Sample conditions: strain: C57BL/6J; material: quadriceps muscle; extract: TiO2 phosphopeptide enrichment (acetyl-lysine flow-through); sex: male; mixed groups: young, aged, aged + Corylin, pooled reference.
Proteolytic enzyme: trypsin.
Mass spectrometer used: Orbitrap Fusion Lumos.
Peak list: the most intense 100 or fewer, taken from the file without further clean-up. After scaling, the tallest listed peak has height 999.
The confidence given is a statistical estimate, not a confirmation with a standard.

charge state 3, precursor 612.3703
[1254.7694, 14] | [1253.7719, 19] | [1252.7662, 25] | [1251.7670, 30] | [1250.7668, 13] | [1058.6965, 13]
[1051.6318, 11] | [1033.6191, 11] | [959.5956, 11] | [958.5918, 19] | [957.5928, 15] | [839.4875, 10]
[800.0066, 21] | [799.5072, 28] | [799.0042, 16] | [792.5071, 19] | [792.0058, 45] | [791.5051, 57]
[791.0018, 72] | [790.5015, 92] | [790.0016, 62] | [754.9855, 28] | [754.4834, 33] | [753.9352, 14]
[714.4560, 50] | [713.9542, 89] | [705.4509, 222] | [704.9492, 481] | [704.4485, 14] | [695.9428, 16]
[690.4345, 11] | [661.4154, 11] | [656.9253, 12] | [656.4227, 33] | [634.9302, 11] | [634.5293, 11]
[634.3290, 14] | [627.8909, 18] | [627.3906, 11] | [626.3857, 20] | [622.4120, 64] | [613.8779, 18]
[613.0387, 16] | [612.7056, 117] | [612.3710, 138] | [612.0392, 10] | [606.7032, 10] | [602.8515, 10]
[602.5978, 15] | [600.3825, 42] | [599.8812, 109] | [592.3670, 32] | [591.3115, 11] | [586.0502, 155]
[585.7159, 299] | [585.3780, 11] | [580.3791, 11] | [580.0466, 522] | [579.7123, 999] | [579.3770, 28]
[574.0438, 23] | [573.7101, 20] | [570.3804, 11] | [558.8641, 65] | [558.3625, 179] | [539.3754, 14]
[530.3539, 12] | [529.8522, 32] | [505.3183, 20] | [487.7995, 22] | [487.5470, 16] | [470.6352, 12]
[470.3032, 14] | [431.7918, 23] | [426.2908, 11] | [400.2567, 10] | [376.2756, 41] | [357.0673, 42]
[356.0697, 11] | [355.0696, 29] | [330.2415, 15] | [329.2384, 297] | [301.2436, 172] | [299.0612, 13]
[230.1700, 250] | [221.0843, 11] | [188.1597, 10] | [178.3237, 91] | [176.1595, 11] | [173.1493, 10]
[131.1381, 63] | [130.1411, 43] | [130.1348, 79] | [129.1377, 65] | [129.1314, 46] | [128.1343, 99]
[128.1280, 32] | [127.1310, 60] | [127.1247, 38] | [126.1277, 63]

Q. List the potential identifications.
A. (+229.16)-VPLT(+79.97)GPVK(+229.16)EK(+229.16)
Certainty: 0.99
Also possible: none

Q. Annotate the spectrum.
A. 579.7123 precursor-H3PO4+++, 580.0466 precursor-H3PO4+++ isotope, 704.9492 y9-H3PO4++, 329.2384 b1, 230.1700 tag ion, 705.4509 y9-H3PO4++ isotope, 558.3625 y6++, 301.2436 a1, 612.3710 precursor+++, 612.7056 precursor+++ isotope, 599.8812 y7-H3PO4++, 128.1343 tag reporter, 130.1348 tag reporter, 129.1377 tag reporter, 558.8641 y6++ isotope, 622.4120 b4-H3PO4, 126.1277 tag reporter, 131.1381 tag reporter, 127.1310 tag reporter, 129.1314 tag reporter, 130.1411 tag reporter, 600.3825 y7-H3PO4++ isotope, 376.2756 y1, 127.1247 tag reporter, 656.4227 y8-H3PO4++, 529.8522 y5++, 128.1280 tag reporter, 431.7918 y3++, 505.3183 y2, 613.0387 precursor+++ 2nd isotope, 330.2415 b1 isotope, 539.3754 b3, 753.9352 y9++, 1058.6965 y5, 656.9253 y8-H3PO4++ isotope, 530.3539 y5++ isotope, 426.2908 b2, 580.3791 precursor-H3PO4+++ 2nd isotope

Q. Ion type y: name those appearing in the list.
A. y1, y2, y3, y5, y6 and y9.

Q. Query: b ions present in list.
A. b1, b2 and b3.

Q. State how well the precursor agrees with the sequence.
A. The error is -2.6 ppm, given a calculated m/z of 612.3719.